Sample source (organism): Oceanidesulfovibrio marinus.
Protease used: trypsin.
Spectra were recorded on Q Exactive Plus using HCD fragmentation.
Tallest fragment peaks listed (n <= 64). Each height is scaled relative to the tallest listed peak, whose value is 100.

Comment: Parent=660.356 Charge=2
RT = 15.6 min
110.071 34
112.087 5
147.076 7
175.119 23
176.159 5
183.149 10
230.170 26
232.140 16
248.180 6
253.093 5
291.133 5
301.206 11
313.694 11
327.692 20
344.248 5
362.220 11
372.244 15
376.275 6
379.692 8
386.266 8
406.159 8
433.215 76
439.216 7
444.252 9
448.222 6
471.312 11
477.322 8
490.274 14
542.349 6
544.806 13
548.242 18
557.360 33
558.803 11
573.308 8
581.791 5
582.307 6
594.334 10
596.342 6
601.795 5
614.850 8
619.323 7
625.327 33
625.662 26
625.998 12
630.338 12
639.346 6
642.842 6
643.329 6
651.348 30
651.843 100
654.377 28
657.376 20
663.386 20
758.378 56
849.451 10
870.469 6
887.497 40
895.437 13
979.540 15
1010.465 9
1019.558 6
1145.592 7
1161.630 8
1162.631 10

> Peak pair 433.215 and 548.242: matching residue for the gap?
The residue matching the gap of 115.027 is aspartate (D), residue mass 115.027.

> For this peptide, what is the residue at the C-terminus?
R (arginine).

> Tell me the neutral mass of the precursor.
Result 1318.697 Da; calc: (m/z − 1.00728) × 2.

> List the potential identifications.
[TMT6plex]-RLC[Carbamidomethyl]LDGSNR
Assignment confidence: probable

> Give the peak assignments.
{"imm(R-NH3)": 112.09, "y1": 175.12, "cleaved tag": 230.17, "y4": 433.22, "b5++": 444.25, "y5": 548.24, "prec-H2O++": 651.35, "prec-NH3++": 651.84, "b5-NH3": 870.47, "b5": 887.50, "b8": 1145.59}
Likely co-fragmented peptide: [TMT6plex]-AAVADGETK[TMT6plex] (2+), giving b2 372.24, y1 376.28, b3 471.31, y2 477.32, b4 542.35, b5 657.38, y4 663.39, y6 849.45, y8 1019.56